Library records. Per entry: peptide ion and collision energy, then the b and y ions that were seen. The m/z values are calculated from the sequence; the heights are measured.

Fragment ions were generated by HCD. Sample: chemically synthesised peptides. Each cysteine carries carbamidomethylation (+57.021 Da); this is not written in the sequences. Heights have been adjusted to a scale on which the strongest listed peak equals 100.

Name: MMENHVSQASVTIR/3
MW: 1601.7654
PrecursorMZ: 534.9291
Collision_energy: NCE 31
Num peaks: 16
175.119 100 y1
263.088 8 b2
288.179 1 y5++
288.203 4 y2
387.727 2 y7++
389.251 12 y3
488.319 7 y4
549.307 6 y10++
558.234 3 b10++
575.351 12 y5
643.233 6 b5
646.388 12 y6
736.370 17 y13++
774.447 8 y7
861.479 30 y8
960.547 8 y9

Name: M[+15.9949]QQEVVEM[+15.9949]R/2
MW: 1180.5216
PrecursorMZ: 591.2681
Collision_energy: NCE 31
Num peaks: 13
175.119 97 y1
276.101 100 b2
322.154 30 y2
389.692 2 y6++
404.160 47 b3
451.197 67 y3
533.202 23 b4
550.265 90 y4
632.271 14 b5
649.334 75 y5
731.339 39 b6
778.376 57 y6
906.435 67 y7

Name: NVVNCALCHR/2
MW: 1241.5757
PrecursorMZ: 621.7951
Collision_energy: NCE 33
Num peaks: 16
175.119 22 y1
214.119 85 b2
312.178 9 y2
313.187 18 b3
408.684 9 y6++
427.230 3 b4
465.705 13 y7++
472.209 22 y3
515.240 16 y8++
585.293 18 y4
656.330 26 y5
658.298 2 b6
816.360 33 y6
930.403 100 y7
931.412 33 b8
1029.472 90 y8